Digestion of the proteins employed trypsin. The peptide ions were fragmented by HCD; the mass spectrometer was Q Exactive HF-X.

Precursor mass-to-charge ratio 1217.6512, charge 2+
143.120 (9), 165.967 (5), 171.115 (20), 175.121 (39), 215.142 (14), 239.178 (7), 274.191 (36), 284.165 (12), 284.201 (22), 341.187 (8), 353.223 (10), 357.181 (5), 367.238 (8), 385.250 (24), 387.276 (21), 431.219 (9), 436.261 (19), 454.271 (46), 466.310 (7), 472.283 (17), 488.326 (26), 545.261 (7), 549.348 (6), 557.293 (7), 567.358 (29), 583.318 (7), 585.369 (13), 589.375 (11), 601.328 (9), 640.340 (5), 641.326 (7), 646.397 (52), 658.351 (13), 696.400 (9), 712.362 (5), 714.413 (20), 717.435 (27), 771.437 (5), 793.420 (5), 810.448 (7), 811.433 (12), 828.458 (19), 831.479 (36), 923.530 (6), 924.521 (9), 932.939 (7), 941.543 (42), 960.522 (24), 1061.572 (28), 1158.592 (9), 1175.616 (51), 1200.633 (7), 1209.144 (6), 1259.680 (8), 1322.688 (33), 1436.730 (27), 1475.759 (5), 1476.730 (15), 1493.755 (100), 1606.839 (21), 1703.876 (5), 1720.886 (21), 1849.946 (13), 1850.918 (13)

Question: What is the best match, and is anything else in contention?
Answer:
1. AVITSLENLGNFNTENAGTTIVR (confidence 0.99)

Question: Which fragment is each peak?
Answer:
a2: 143.120
b2: 171.115
y1: 175.121
internal-IT: 215.142
y2: 274.191
b3: 284.201
internal-LEN: 357.181
b4-H2O: 367.238
b4: 385.250
y3: 387.276
internal-TSLE: 431.219
b5-H2O: 454.271
b5: 472.283
y4: 488.326
b6-H2O: 567.358
b6: 585.369
y5: 589.375
y6: 646.397
b7-H2O: 696.400
b7: 714.413
y7: 717.435
b8-H2O: 810.448
b8-NH3: 811.433
b8: 828.458
y8: 831.479
b9-H2O: 923.530
b9-NH3: 924.521
b9: 941.543
y9: 960.522
y10: 1061.572
y11-NH3: 1158.592
y11: 1175.616
prec-NH3(2+): 1209.144
b12: 1259.680
y12: 1322.688
y13: 1436.730
y14-NH3: 1476.730
y14: 1493.755
y15: 1606.839
y16: 1720.886

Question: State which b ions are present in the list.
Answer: b2, b3, b4, b5, b6, b7, b8, b9 and b12.

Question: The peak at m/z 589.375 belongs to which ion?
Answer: The annotation at m/z 589.375 is y5, which stands for the last 5 residues (TTIVR), charge 1+.

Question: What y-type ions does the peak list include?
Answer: y1, y2, y3, y4, y5, y6, y7, y8, y9, y10, y11, y12, y13, y14, y15 and y16.

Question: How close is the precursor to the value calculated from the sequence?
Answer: Calculated m/z 1217.6323 implies an error of +15.6 ppm.